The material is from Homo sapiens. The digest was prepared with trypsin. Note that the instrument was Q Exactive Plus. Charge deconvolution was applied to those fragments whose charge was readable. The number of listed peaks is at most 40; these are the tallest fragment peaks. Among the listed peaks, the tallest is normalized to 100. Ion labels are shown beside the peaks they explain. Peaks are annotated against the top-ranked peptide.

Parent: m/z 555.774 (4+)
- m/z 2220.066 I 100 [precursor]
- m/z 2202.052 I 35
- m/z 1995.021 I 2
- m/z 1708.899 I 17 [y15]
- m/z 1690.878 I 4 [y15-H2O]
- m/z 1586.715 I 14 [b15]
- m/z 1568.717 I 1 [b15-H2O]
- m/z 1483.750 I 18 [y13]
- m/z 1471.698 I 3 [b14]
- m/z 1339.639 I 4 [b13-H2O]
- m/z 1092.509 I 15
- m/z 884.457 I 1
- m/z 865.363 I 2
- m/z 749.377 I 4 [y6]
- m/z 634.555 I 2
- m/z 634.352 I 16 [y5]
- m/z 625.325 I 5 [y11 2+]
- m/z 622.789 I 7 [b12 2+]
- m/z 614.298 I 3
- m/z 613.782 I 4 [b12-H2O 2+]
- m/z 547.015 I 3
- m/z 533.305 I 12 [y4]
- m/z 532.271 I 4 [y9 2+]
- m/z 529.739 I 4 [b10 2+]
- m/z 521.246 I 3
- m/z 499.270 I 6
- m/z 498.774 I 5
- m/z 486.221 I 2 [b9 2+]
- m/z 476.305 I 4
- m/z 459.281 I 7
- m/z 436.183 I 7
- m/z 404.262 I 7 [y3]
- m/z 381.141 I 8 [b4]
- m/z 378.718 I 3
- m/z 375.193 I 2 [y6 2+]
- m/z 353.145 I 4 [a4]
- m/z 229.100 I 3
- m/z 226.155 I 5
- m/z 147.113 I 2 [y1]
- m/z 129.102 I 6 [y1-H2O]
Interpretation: (-17.03)-QDGPMPKPHSVSLNDTETRK (0.99)
Modified residues: cyclisation to pyroglutamate on the N-terminus; Monoisotopic mass: 2219.0641 Da; Intensity explained: 70%; Cleavages seen: 12 of 19; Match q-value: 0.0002; Source protein: Vesicle-associated membrane protein-associated protein A (VAPA, Q9P0L0); Location: 155-174; Taxon: Homo sapiens; Measured neutral mass: 2219.067 Da